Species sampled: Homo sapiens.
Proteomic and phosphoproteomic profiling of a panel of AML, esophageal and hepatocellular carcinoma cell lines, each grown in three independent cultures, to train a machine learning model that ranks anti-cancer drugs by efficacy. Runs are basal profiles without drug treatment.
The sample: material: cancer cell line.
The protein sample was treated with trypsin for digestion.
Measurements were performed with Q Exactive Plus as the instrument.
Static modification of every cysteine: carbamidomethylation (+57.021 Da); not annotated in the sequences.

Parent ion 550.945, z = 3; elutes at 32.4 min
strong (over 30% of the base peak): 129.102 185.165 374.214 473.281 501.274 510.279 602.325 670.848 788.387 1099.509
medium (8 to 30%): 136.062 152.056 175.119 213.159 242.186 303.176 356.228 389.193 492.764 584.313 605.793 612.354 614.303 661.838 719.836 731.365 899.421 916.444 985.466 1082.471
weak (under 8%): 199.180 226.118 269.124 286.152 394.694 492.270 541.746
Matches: {"VILKNS[Phospho]QGEEVAQR": "99%"}
Intensity explained: 63%
Bond coverage: 9 of 13
Source protein: Lamin-B1 (LMNB1, P20700)
Residues whose order the peaks leave open: V1-I2, L3-S6
Ion assignments: y1 = 175.119; a2 = 185.165; b2 = 213.159; int LK = 242.186; y2-NH3 = 286.152; y2 = 303.176; int LKN = 356.228; y3 = 374.214; y7++ = 394.694; y4 = 473.281; y5-H2O = 584.313; y5 = 602.325; y11-H3PO4++ = 614.303; y12-H3PO4++ = 670.848; y12++ = 719.836; y6 = 731.365; y7 = 788.387; y8-NH3 = 899.421; y8 = 916.444; y9-H3PO4 = 985.466; y10-H3PO4 = 1099.509